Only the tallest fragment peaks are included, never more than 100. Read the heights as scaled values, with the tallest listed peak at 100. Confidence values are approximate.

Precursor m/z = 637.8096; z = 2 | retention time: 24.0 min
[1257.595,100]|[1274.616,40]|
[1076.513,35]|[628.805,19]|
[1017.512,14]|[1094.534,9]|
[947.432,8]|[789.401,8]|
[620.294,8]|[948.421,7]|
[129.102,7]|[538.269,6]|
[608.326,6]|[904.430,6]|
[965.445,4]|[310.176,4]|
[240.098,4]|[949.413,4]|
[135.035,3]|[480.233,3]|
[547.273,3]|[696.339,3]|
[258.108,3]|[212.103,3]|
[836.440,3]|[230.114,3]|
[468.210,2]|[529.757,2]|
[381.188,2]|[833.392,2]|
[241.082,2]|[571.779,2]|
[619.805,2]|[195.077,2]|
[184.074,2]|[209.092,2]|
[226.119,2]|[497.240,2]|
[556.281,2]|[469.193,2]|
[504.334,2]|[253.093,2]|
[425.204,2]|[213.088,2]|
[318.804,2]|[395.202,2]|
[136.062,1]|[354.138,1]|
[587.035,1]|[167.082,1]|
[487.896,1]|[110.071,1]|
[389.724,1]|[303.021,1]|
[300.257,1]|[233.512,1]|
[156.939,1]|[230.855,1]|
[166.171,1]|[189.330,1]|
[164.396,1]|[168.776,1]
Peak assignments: [(310.176, "y2"), (425.204, "y3"), (789.401, "y6"), (395.202, "y6(2+)"), (904.430, "y7"), (1017.512, "y8"), (258.108, "b2"), (965.445, "b8"), (547.273, "b9(2+)"), (240.098, "b2-18"), (241.082, "b2-17"), (468.210, "b4-18"), (469.193, "b4-17"), (696.339, "b6-17"), (833.392, "b7-17"), (947.432, "b8-18"), (948.421, "b8-17"), (1076.513, "b9-17"), (538.269, "b9-18(2+)"), (230.114, "a2"), (628.805, "parent-18(2+)"), (1274.616, "parent"), (381.188, "int. HDK"), (480.233, "int. DARH"), (110.071, "imm H")]
Rank 1: QELDARHDKY (99%)
Mods: none | Backbone bonds with an ion: 6 of 9 | Species: Homo sapiens | Residues the ladder does not order: Q1-E2, A5-H7

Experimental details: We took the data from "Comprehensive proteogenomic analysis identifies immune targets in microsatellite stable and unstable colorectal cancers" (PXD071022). Source species: Homo sapiens. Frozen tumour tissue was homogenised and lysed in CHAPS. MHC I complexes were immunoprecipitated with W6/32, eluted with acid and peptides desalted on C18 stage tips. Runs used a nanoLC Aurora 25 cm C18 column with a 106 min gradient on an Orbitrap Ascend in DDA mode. Conditions of this sample: material: primary tumor tissue (sigmoid colon); clinical group: colon adenocarcinoma; extract: HLA class I peptides (W6/32 immunoprecipitation). The peptides under study were measured in the absence of a protease digestion step. These spectra were measured on Orbitrap Ascend.